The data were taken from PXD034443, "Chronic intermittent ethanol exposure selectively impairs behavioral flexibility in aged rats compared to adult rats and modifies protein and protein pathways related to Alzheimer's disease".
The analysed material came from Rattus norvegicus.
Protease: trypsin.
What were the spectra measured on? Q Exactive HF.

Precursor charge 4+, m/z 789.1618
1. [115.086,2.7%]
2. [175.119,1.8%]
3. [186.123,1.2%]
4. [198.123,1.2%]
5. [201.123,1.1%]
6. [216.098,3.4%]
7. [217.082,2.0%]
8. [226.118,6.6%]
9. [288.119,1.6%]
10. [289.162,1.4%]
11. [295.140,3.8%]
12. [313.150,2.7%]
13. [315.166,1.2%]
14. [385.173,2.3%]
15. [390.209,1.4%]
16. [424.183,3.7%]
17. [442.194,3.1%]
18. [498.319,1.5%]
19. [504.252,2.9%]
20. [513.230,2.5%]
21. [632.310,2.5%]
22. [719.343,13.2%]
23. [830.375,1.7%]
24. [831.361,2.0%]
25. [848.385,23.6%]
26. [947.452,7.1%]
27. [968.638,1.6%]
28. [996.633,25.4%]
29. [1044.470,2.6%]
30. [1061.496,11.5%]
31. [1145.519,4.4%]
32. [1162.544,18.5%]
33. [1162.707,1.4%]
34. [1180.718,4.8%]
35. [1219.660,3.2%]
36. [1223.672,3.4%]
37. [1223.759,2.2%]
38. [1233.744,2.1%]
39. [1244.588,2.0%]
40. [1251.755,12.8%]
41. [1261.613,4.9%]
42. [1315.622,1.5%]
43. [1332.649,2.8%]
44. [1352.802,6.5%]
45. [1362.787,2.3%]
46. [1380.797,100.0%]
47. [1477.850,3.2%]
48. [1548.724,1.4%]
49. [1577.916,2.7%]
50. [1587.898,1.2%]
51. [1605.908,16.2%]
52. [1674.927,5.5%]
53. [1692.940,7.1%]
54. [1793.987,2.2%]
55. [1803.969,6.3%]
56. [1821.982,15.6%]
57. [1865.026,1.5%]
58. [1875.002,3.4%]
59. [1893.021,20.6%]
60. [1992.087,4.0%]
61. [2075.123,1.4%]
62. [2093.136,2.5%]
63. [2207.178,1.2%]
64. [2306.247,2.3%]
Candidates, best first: {"(tmtpro)-TGTK(tmtpro)PSAEPQSEAVTNVESQNTNR": 0.99}
Share of listed intensity explained: 96%
Bond coverage: 19 of 23
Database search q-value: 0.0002
Measured neutral mass: 3152.618 Da
Peak labels: 1380.80 b8+, 996.63 b4+, 848.39 y7+, 1893.02 b13+, 1162.54 y10+, 1605.91 b10+, 1821.98 b12+, 719.34 y6+, 1251.76 b7+, 1061.50 y9+, 1692.94 b11+, 947.45 y8+, 226.12 int. PQ, 1352.80 a8+, 1803.97 b12-H2O+, 1674.93 b11-H2O+, 1261.61 y11+, 1180.72 b6+, 1145.52 y10-NH3+, 1992.09 b14+, 295.14 int. PQS-H2O, 216.10 int. QS, 1875.00 b13-H2O+, 1477.85 b9+, 442.19 int. EPQS, 504.25 y4+, 1332.65 y12+, 1577.92 a10+, 313.15 int. PQS, 1044.47 y9-NH3+, 513.23 int. PQSEA, 632.31 y5+, 2093.14 b15+, 1362.79 b8-H2O+, 2306.25 b17+, 385.17 int. PSAE, 1223.76 a7+, 1793.99 a12+, 1233.74 b7-H2O+, 831.36 y7-NH3+, 217.08 int. SE, 1244.59 y11-NH3+, 175.12 y1+, 830.38 y7-H2O+, 288.12 int. SAE, 968.64 a4+, 1865.03 a13+, 1315.62 y12-NH3+, 390.21 y3+, 1162.71 b6-H2O+, 1548.72 y14+, 2075.12 b15-H2O+, 289.16 y2+, 2207.18 b16+, 198.12 int. PQ-CO, 315.17 int. VTN, 1587.90 b10-H2O+, 201.12 int. VT